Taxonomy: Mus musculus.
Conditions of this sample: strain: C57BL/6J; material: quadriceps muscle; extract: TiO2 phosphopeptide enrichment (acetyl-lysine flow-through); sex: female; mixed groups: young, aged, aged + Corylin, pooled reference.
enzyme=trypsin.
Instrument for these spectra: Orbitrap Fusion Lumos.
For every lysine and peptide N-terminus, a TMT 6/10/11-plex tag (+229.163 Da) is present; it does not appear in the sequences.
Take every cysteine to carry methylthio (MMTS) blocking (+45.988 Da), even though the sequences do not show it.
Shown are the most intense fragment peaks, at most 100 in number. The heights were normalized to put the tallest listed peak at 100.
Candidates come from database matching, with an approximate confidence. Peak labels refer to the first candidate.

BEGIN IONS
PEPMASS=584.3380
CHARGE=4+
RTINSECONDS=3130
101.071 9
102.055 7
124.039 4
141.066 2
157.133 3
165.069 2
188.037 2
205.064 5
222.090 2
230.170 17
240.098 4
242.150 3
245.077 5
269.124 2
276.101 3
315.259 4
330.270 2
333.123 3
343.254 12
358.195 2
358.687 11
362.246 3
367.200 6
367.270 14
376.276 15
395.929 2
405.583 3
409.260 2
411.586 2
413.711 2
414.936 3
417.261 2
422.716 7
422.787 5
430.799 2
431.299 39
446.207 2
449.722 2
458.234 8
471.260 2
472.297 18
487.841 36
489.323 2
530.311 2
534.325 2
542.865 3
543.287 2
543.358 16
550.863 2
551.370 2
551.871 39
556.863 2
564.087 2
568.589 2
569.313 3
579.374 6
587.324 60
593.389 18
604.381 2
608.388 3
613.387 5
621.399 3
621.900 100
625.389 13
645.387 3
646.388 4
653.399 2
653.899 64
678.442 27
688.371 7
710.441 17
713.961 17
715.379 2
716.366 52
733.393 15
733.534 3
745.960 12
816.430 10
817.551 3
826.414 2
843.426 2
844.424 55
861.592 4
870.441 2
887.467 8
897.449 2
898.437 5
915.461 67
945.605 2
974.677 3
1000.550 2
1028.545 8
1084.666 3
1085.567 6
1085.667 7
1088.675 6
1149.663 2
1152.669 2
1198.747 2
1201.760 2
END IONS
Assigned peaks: [(376.276, "y1"), (733.534, "y2"), (367.270, "y2++"), (861.592, "y3"), (431.299, "y3++"), (974.677, "y4"), (487.841, "y4++"), (551.871, "y5++"), (625.389, "y6++"), (417.261, "y6+++"), (653.899, "y7++"), (710.441, "y8++"), (745.960, "y9++"), (343.254, "b1"), (472.297, "b2"), (587.324, "b3"), (716.366, "b4"), (844.424, "b5"), (915.461, "b6"), (1028.545, "b7"), (1085.567, "b8"), (422.787, "y3-NH3++"), (543.358, "y5-NH3++"), (593.389, "y6-CH4SO++"), (621.900, "y7-CH4SO++"), (645.387, "y7-NH3++"), (678.442, "y8-CH4SO++"), (713.961, "y9-CH4SO++"), (569.313, "b3-H2O"), (826.414, "b5-H2O"), (897.449, "b6-H2O"), (898.437, "b6-NH3"), (315.259, "a1"), (688.371, "a4"), (816.430, "a5"), (887.467, "a6"), (1000.550, "a7"), (205.064, "GM[Oxidation] internal"), (242.150, "QL internal"), (245.077, "ED internal"), (276.101, "M[Oxidation]Q internal"), (333.123, "GM[Oxidation]Q internal"), (446.207, "LGM[Oxidation]Q internal"), (101.071, "imm. Q"), (102.055, "imm. E"), (230.170, "cleaved tag")]
Peptide candidates:
1. IEDEQALGM[Oxidation]QLQKK | very strong, 99%
Mods: oxidation on M9; Calculated monoisotopic mass: 2333.3233 Da; Cleavages seen: 13 of 13; Precursor neutral mass: 2333.323 Da; Stretches of unproven order: none